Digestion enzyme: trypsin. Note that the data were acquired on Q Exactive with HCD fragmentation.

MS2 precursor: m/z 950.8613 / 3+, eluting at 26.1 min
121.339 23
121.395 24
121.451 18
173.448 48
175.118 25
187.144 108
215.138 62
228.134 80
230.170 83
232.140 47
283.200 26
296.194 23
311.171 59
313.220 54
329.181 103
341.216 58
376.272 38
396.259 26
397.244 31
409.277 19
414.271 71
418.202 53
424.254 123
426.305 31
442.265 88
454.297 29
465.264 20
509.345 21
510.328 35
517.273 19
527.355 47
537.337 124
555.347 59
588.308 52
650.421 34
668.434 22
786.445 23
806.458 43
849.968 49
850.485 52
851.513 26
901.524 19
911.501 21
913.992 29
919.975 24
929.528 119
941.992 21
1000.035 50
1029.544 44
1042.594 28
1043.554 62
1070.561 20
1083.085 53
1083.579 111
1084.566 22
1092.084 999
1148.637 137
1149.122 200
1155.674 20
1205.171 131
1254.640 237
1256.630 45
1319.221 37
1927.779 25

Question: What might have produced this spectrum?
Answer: TLGGILLPSTAQSK[TMT6plex]PQGGEVVAVGEGR (prob. 0.90)

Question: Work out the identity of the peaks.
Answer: y1 +R 175.118 | y2 +G 232.140 | y4 +GE 418.202 | y5 +V 517.273 | y6 +A 588.308 | y8 +VV 786.445 | y11 +GGE 1029.544 | y13 +PQ 1254.640 | y14(2+) +K[TMT6plex] 806.458 | y15(2+) +S 849.968 | y16(2+) +Q 913.992 | y18(2+) +TA 1000.035 | y19(2+) +S 1043.554 | y20(2+) +P 1092.084 | y21(2+) +L 1148.637 | y22(2+) +L 1205.171 | b2 +TL 215.138 | b4 +GG 329.181 | b5 +I 442.265 | b6 +L 555.347 | b7 +L 668.434 | y20-H2O(2+) 1083.085 | y20-NH3(2+) 1083.579 | b4-H2O 311.171 | b5-H2O 424.254 | b6-H2O 537.337 | b7-H2O 650.421 | a2 187.144 | a5 414.271 | a6 527.355 | internal LGG 228.134 | internal LGGI 341.216 | intact tag 230.170

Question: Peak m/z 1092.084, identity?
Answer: Assignment for m/z 1092.084: y20(2+), i.e. the last 20 residues (PSTAQSKPQGGEVVAVGEGR), charge 2+.

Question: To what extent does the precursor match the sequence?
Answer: Computed m/z 950.8677, giving -6.8 ppm error.